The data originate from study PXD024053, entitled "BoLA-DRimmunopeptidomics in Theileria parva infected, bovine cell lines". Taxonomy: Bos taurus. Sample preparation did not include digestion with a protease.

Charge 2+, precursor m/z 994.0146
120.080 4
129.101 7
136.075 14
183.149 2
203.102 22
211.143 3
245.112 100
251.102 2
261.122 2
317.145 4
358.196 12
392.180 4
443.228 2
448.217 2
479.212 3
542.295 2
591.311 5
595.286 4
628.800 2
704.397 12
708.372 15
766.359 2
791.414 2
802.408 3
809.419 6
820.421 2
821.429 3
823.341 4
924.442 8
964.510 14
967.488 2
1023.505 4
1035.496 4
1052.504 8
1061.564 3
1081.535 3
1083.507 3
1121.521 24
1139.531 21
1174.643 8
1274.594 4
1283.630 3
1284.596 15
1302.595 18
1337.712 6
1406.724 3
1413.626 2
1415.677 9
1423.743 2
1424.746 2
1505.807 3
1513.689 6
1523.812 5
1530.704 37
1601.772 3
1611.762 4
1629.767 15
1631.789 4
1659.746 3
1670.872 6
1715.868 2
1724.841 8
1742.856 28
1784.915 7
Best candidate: GIEKYIPYPLYSVFNPS (prob. 99%)
Calculated mass: 1986.0139 Da; Precursor mass error: +0.4 ppm; Explained intensity: 24%; Backbone bonds with an ion: 10 of 16; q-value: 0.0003; Protein match: Serine protease HGFAC (HGFAC, E1BCW0); Protein's organism: Bos taurus; Neutral mass: 1986.015 Da; Order taken from the database: G1-Y5, P7-Y8, P16-S17
Peak labels:
- 203.102: y(2) +PS
- 317.145: y(3) +N
- 1023.505: y(9)
- 1283.630: y(11) +PY
- 591.311: b(5)
- 704.397: b(6) +I
- 964.510: b(8) +PY
- 1061.564: b(9) +P
- 1174.643: b(10) +L
- 1337.712: b(11) +Y
- 1424.746: b(12) +S
- 1523.812: b(13) +V
- 1670.872: b(14) +F
- 1784.915: b(15) +N
- 1406.724: b(12)-H2O
- 1505.807: b(13)-H2O
- 448.217: SVFN internal
- 120.080: immonium F
- 136.075: immonium Y